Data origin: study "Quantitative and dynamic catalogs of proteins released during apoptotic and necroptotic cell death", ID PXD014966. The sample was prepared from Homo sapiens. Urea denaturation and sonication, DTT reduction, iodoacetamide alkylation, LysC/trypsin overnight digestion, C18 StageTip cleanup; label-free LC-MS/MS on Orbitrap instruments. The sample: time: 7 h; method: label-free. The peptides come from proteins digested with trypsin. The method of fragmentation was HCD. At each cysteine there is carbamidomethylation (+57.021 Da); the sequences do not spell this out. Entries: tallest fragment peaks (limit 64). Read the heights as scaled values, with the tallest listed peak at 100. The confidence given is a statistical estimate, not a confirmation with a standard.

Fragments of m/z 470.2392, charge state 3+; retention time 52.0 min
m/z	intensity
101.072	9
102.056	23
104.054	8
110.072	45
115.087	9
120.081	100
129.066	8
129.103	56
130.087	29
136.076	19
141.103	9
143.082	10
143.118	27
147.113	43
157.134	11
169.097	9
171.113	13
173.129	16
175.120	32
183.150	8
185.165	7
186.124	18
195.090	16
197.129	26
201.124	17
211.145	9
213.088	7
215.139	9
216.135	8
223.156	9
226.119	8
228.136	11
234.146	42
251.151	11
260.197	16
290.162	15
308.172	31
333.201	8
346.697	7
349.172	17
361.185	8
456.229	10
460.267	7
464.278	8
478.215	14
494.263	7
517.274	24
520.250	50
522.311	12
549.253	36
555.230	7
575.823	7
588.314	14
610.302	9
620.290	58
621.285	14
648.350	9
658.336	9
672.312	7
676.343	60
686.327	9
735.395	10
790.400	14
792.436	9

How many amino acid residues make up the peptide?
Residues: 14.

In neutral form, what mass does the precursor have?
Neutral mass: 1407.696 Da; formula: (m/z − 1.00728) × 3.

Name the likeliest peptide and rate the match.
HGLPDVGLAAEDSK (prob. 0.99)

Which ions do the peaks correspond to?
b7: 676.343
y6: 620.290
y1-H2O: 129.103
b5: 520.250
imm H: 110.072
y1: 147.113
y2: 234.146
y5: 549.253
b3: 308.172
y1-NH3: 130.087
GL-CO internal: 143.118
imm E: 102.056
y3: 349.172
b2: 195.090
b3-H2O: 290.162
y8: 790.400
y4: 478.215
GL internal: 171.113
AA internal: 143.082
AA-CO internal: 115.087
LP internal: 211.145
b7-H2O: 658.336
a7: 648.350
LP-CO internal: 183.150
y2-H2O: 216.135
PD internal: 213.088

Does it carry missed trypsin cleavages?
None present.